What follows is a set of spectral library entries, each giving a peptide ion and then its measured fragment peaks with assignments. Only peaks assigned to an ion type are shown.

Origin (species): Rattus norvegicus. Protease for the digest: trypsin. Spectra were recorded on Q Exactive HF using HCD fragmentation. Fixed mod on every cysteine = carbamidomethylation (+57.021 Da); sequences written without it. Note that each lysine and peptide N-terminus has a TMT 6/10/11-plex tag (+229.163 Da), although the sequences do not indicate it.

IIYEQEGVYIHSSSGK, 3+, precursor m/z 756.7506
mz:101.0708 ab:0.071 [Imm-Q]
mz:102.0552 ab:0.052 [Imm-E]
mz:110.0718 ab:0.648 [Imm-H]
mz:136.0760 ab:0.444 [Imm-Y]
mz:225.0969 ab:0.104 [int. HS]
mz:230.1705 ab:0.401 [cleaved tag]
mz:315.2599 ab:0.057 [a1]
mz:343.2556 ab:0.177 [b1]
mz:376.2762 ab:0.249 [y1]
mz:407.2254 ab:0.127 [y6-H2O^2+]
mz:416.2311 ab:0.498 [y6^2+]
mz:433.2983 ab:0.163 [y2]
mz:456.3416 ab:0.143 [b2]
mz:520.3312 ab:0.212 [y3]
mz:607.3627 ab:0.532 [y4]
mz:619.3984 ab:0.103 [b3]
mz:694.3953 ab:1.000 [y5]
mz:748.4483 ab:0.167 [b4]
mz:750.7518 ab:0.133 [parent-H2O^3+]
mz:787.9260 ab:0.127 [b11^2+]
mz:831.4530 ab:0.738 [y6]
mz:876.5114 ab:0.118 [b5]
mz:944.5345 ab:0.157 [y7]
mz:1005.5409 ab:0.135 [b6]
mz:1062.5709 ab:0.368 [b7]
mz:1161.6376 ab:0.437 [b8]
mz:1324.7078 ab:0.268 [b9]
mz:1437.7734 ab:0.195 [b10]
Certainty: very high, 99%

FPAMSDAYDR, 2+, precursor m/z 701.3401
mz:120.0813 ab:0.249 [Imm-F]
mz:136.0758 ab:0.186 [Imm-Y]
mz:158.0931 ab:0.052 [y1-NH3]
mz:175.1193 ab:0.564 [y1]
mz:230.1707 ab:1.000 [cleaved tag]
mz:273.1210 ab:0.058 [y2-NH3]
mz:349.2442 ab:0.229 [a1]
mz:377.2371 ab:0.428 [b1]
mz:524.2479 ab:0.340 [y4]
mz:545.3307 ab:0.045 [b3]
mz:676.3663 ab:0.051 [b4]
mz:878.4306 ab:0.186 [b6]
mz:949.4698 ab:0.064 [b7]
mz:1025.4392 ab:0.429 [y9]
mz:1227.5541 ab:0.091 [b9]
Certainty: very high, 99%

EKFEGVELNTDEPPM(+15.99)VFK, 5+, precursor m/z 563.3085
mz:102.0556 ab:0.211 [Imm-E]
mz:120.0812 ab:0.592 [Imm-F]
mz:230.1707 ab:0.335 [cleaved tag]
mz:342.1490 ab:0.078 [int. PPM(+15.99)]
mz:376.2762 ab:0.969 [y1]
mz:433.7537 ab:0.081 [y5^2+]
mz:482.2812 ab:0.467 [y6^2+]
mz:496.7958 ab:0.139 [b4^2+]
mz:523.3455 ab:0.651 [y2]
mz:525.3040 ab:0.525 [b5^2+]
mz:574.8400 ab:0.410 [b6^2+]
mz:622.4157 ab:0.334 [y3]
mz:639.3630 ab:1.000 [b7^2+]
mz:752.9250 ab:0.174 [b9^2+]
mz:916.4847 ab:0.111 [b12-H2O^2+]
mz:916.9742 ab:0.096 [b12-NH3^2+]
Certainty: very high, 99%

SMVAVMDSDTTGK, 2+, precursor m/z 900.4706
mz:230.1704 ab:1.000 [cleaved tag]
mz:289.2072 ab:0.068 [a1]
mz:317.2026 ab:0.480 [b1]
mz:376.2763 ab:0.277 [y1]
mz:420.2474 ab:0.169 [a2]
mz:433.2982 ab:0.406 [y2]
mz:448.2436 ab:0.727 [b2]
mz:519.3158 ab:0.204 [a3]
mz:534.3458 ab:0.261 [y3]
mz:547.3120 ab:0.992 [b3]
mz:590.3556 ab:0.047 [a4]
mz:618.3493 ab:0.999 [b4]
mz:635.3934 ab:0.937 [y4]
mz:689.4213 ab:0.099 [a5]
mz:717.4179 ab:0.825 [b5]
mz:750.4202 ab:0.146 [y5]
mz:837.4533 ab:0.885 [y6]
mz:848.4593 ab:0.257 [b6]
mz:891.4652 ab:0.480 [parent-H2O^2+]
mz:952.4805 ab:0.433 [y7]
mz:963.4861 ab:0.595 [b7]
mz:1050.5122 ab:0.064 [b8]
mz:1083.5193 ab:0.760 [y8]
mz:1165.5452 ab:0.395 [b9]
mz:1182.5886 ab:0.408 [y9]
mz:1253.6278 ab:0.512 [y10]
mz:1266.5927 ab:0.058 [b10]
mz:1352.6912 ab:0.195 [y11]
mz:1367.6434 ab:0.057 [b11]
mz:1424.6656 ab:0.053 [b12]
Certainty: very high, 99%